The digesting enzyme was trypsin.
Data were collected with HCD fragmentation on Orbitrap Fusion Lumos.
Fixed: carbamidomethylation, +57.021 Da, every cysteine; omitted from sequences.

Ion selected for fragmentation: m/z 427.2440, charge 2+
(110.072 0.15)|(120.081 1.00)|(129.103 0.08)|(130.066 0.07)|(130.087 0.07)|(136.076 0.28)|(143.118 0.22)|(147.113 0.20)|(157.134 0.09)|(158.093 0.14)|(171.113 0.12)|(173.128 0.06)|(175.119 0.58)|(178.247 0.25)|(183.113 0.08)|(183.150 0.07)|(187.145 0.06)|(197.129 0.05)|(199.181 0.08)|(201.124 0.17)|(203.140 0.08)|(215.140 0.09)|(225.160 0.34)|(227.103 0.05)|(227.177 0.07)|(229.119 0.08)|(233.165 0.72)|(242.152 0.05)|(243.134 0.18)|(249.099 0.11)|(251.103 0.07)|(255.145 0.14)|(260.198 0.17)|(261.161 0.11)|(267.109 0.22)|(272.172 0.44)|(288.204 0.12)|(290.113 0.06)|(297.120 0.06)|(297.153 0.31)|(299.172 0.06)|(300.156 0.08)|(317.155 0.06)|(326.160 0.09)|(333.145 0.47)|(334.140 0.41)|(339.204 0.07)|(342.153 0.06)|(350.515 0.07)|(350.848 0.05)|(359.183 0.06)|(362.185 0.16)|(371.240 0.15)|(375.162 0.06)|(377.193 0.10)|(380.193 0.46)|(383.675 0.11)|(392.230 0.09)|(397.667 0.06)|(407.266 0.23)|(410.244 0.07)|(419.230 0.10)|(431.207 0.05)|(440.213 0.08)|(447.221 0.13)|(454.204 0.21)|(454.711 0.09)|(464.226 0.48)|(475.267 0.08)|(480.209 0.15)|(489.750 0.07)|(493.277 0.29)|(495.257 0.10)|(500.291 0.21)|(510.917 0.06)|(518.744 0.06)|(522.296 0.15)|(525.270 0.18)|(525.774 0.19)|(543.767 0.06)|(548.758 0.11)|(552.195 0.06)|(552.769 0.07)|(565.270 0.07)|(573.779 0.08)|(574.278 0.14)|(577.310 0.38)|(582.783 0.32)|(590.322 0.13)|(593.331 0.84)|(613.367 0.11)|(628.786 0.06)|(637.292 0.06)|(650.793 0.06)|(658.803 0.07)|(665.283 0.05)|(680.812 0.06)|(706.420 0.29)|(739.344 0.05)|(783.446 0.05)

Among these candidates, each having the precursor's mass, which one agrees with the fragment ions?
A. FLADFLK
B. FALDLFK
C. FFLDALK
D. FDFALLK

Select A (FLADFLK).

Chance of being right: 99%
Annotated peaks:
- imm. F, 120.081
- y1-H2O, 129.103
- y1-NH3, 130.087
- y1, 147.113
- a2, 233.165
- y2, 260.198
- b2, 261.161
- int(LAD), 300.156
- int(ADF), 334.140
- y3, 407.266
- a4, 419.230
- b4, 447.221
- y4, 522.296
- y5, 593.331
- y6, 706.420